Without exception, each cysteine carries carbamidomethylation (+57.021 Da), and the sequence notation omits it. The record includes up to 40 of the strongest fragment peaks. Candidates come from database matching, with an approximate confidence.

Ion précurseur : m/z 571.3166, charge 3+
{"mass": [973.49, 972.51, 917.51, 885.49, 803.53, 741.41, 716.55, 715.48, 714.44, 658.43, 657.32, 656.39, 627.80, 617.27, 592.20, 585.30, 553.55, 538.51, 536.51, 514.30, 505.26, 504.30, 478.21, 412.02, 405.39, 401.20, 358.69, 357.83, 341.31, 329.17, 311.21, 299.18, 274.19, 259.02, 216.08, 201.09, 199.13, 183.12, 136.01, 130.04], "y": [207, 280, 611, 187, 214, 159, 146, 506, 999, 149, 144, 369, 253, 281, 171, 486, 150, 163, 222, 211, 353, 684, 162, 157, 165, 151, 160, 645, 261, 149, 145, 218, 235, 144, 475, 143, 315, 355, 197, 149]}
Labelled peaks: 199.13 [b_2-NH3] | 216.08 [b_2] | 274.19 [y_2] | 311.21 [b_3-H2O] | 329.17 [b_3] | 357.83 [y_6²⁺] | 405.39 [b_8-H2O²⁺] | 504.30 [y_4] | 514.30 [b_5] | 617.27 [y_5] | 714.44 [y_6] | 715.48 [y_6+i] | 885.49 [y_8] | 972.51 [y_9] | 973.49 [y_9+i]
Possible sequences:
1. SQLNALLSGNPITEVR [99%]
PTMs: none | Chemical formula: C73H126N22O25 | Intensity explained: 49% | Cleavages seen: 9 of 15 | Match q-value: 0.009 | Measured neutral mass: 1710.928 Da | Residues whose order the peaks leave open: S1-Q2, N4-A5, G9-N10, T13-E14, V15-R16

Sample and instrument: The digestion used trypsin. Setup: Orbitrap Fusion, HCD. MS2 resolution: low (0.5 m/z tolerance).